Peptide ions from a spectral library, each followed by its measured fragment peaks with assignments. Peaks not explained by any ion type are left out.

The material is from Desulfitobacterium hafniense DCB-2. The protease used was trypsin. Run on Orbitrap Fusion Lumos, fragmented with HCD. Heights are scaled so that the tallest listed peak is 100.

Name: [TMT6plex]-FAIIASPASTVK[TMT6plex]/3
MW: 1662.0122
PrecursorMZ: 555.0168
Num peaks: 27
120.082 9 immonium F
141.103 16 int PA-CO
157.098 7 int SP-CO
167.083 7 int SP-H2O
169.098 19 int PA
185.093 11 int SP
230.172 43 cleaved tag
238.120 8 int ASP-H2O
256.131 10 int ASP
376.279 100 y1
377.242 13 b1
420.285 5 a2
448.280 44 b2
475.348 63 y2
533.369 10 a3
561.365 100 b3
576.397 31 y3
645.419 5 y4-H2O
663.429 51 y4
674.450 68 b4
716.456 4 y5-H2O
734.468 21 y5
745.487 48 b5
813.510 5 y6-H2O
814.509 31 b6-H2O
831.520 17 y6
832.521 39 b6
Certainty: very high

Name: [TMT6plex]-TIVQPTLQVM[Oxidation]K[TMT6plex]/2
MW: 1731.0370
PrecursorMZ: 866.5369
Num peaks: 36
181.099 6 int PT-H2O
199.110 8 int PT
228.136 6 int VQ
230.172 51 cleaved tag
242.152 5 int LQ
303.226 13 a1
331.222 57 b1
376.282 23 y1
416.314 30 a2
426.299 11 b2-H2O
440.255 20 int QPTL
444.309 97 b2
459.320 45 y2-CH4SO
515.383 21 a3
523.319 7 y2
539.324 9 int PTLQV
543.378 92 b3
558.389 27 y3-CH4SO
643.443 24 a4
671.438 98 b4
686.449 22 y4-CH4SO
799.534 16 y5-CH4SO
834.536 31 parent-CH4SO²⁺
869.539 18 b6
900.582 8 y6-CH4SO
954.629 9 a7
964.614 5 b7-H2O
982.625 22 b7
997.635 100 y7-CH4SO
1061.634 10 y7
1110.685 24 b8
1125.695 15 y8-CH4SO
1181.758 10 a9
1209.753 9 b9
1224.765 13 y9-CH4SO
1337.849 5 y10-CH4SO
Certainty: very high

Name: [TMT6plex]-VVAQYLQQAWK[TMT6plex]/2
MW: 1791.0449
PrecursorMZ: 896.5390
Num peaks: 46
101.072 3 immonium Q
136.077 4 immonium Y
159.093 5 immonium W
200.105 6 int AQ
230.172 100 cleaved tag
242.152 3 int LQ
257.127 4 int QQ
292.132 3 int QY
299.174 7 int VAQ
301.247 41 a1
329.242 68 b1
363.170 6 int AQY
376.280 41 y1
400.316 10 a2
405.217 5 int QYL
428.312 53 b2
462.239 3 int VAQY
471.354 6 a3
476.255 3 int AQYL
499.349 44 b3
533.277 3 int QYLQ
562.361 45 y2
599.414 14 a4
627.409 66 b4
633.399 34 y3
743.448 3 y4-H2O
744.432 9 y4-NH3
761.459 22 y4
762.478 15 a5
790.474 53 b5
872.492 10 y5-NH3
875.564 5 a6
888.026 6 parent-NH3²⁺
889.519 21 y5
903.559 33 b6
1002.603 21 y6
1003.621 7 a7
1031.619 26 b7
1131.684 4 a8
1159.679 18 b8
1165.669 17 y7
1230.716 13 b9
1276.701 4 y8-NH3
1293.728 8 y8
1364.766 13 y9
1463.835 10 y10
Certainty: very high

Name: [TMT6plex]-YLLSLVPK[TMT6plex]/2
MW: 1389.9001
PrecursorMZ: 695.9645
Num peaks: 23
201.125 3 int LS
230.172 59 cleaved tag
296.199 6 int LLS-H2O
314.210 3 int LLS
365.242 14 a1
376.279 25 y1
393.237 32 b1
473.333 100 y2
478.327 9 a2
506.323 27 b2
572.403 9 y3
591.412 3 a3
619.407 25 b3
688.429 13 b4-H2O
706.440 34 b4
772.519 11 y5
791.529 9 a5
801.514 13 b5-H2O
819.524 25 b5
885.605 5 y6
890.599 3 a6
918.593 31 b6
998.691 5 y7
Certainty: very high

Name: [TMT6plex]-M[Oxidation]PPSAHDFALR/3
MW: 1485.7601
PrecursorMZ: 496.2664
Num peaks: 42
110.073 97 immonium H
158.094 11 y1-NH3
175.121 43 y1
181.111 9 int AH-CO
209.106 7 int AH
219.115 4 int FA
230.173 19 cleaved tag
235.111 8 int DF-CO
253.096 21 int HD
263.106 10 int DF
271.180 14 y2-NH3
282.148 8 int PPS
288.207 6 y2
324.134 4 int AHD
334.144 14 int DFA
342.218 7 y3-NH3
353.186 10 int PPSA
359.245 14 y3
377.211 65 b1
379.706 41 y6²⁺
410.266 10 b2-CH4SO
415.225 5 y7²⁺
471.205 7 int AHDF
474.934 9 parent-CH4SO³⁺
489.288 4 y4-NH3
491.243 11 b7²⁺
506.315 86 y4
507.268 10 y9²⁺
555.795 13 y10²⁺
556.296 14 y10²⁺ 13C
594.352 34 b4-CH4SO
604.317 4 y5-NH3
621.343 100 y5
640.341 4 b4-H2O
658.352 10 b4
665.390 41 b5-CH4SO
701.394 8 a5
729.389 14 b5
758.403 27 y6
829.441 11 y7
916.474 15 y8
1013.527 9 y9
Certainty: very high